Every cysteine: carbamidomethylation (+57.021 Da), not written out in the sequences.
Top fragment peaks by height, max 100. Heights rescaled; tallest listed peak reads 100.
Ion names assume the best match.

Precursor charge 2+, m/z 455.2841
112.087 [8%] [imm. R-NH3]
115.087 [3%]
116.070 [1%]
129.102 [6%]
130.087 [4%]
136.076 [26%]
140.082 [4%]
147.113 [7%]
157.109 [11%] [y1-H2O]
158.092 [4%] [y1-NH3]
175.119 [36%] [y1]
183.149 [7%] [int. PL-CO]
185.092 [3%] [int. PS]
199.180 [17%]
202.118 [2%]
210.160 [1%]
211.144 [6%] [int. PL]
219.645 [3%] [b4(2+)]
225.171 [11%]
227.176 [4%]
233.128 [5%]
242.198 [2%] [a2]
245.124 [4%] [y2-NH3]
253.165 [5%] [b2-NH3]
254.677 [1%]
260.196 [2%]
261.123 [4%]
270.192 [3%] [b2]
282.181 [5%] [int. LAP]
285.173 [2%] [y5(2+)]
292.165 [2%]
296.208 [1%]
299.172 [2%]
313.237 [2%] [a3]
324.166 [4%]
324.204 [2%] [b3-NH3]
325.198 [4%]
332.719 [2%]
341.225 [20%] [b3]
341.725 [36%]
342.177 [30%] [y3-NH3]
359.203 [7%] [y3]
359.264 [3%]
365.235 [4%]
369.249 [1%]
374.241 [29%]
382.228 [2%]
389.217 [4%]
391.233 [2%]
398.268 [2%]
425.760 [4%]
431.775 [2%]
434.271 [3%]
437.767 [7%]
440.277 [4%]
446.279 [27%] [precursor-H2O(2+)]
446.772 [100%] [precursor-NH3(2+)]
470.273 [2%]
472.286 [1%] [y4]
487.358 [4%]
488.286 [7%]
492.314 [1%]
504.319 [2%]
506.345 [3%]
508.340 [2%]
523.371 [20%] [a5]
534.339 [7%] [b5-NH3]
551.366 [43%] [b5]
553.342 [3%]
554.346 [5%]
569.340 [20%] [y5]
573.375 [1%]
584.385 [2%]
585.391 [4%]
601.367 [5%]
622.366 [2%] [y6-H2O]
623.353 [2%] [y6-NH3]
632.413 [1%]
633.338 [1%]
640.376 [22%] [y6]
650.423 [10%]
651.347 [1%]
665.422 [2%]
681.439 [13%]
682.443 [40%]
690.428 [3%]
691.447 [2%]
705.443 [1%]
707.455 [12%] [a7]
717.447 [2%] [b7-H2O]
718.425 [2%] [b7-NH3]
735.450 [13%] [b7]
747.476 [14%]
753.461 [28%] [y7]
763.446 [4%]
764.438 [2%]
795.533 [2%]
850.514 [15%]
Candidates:
1. RLAPLPSR 0.99
Precursor mass error: -2.1 ppm
Share of listed intensity explained: 56%
Precursor neutral mass: 908.554 Da
Residues the ladder does not order: P6-S7

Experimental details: Sample details: run type: standard. Fragmentation = HCD. No biological sample was used; the peptides were synthesised.